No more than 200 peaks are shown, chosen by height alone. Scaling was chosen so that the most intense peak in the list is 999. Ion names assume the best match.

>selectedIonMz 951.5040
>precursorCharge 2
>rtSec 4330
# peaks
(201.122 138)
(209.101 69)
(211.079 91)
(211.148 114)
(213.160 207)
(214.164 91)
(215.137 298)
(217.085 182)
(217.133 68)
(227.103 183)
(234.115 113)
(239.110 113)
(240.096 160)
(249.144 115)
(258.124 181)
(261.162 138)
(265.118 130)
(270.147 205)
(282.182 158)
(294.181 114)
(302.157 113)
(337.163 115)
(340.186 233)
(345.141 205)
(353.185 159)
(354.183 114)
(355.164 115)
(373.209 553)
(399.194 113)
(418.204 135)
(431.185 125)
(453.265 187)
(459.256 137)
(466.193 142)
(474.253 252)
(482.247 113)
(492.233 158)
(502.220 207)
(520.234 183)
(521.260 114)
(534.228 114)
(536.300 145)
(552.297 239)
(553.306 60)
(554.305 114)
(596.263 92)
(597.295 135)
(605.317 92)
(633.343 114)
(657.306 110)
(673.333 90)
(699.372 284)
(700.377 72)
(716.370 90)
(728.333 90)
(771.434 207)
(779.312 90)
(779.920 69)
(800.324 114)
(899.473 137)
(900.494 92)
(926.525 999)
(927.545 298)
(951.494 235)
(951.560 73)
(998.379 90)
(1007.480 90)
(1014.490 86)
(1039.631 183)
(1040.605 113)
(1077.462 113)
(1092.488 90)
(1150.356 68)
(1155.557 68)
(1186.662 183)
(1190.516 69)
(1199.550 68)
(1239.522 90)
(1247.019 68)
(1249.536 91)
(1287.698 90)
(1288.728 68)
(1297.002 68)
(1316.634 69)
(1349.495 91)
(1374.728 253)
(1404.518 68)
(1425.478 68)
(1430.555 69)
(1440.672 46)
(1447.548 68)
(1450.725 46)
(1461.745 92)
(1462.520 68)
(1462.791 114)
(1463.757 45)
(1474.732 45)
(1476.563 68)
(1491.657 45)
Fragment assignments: y3 373.21 | y4 474.25 | y6 716.37 | y8 926.53 | y10 1186.66 | y11 1287.70 | y12 1374.73 | y13 1461.75 | y14++ 779.92 | b2 215.14 | b6-H2O 597.30 | prec++ 951.49 | int(IEP) 340.19 | int(LPIE) 453.27 | int(TFLP) 459.26 | int(PSSTF) 520.23
Assignment: TIEPSSTFLPIELTPEK
Confidence: 99%
Next best: none close
Precursor error: -5.2 ppm
Intensity explained: 30%
Bonds covered: 10 of 16
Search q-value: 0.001
From protein: Uncharacterized protein (GSONMT00022179001, A0A060X8Z8)
Residues: 574-590
Measured neutral mass: 1900.993 Da
Order not fixed by the main ion series: T1-I2, F8-L9, P10-I11, E12-L13, P15-K17

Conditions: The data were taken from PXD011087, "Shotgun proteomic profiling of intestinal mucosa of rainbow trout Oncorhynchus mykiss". Source organism: Oncorhynchus mykiss. The sample: material: posterior intestinal mucosa; treatment: Yersinia ruckeri biotype 2 (A7959-11) bath exposure; time: 3 days post exposure; extract: FASP tryptic digest. Proteins were digested with trypsin. The spectra were recorded on TripleTOF 5600.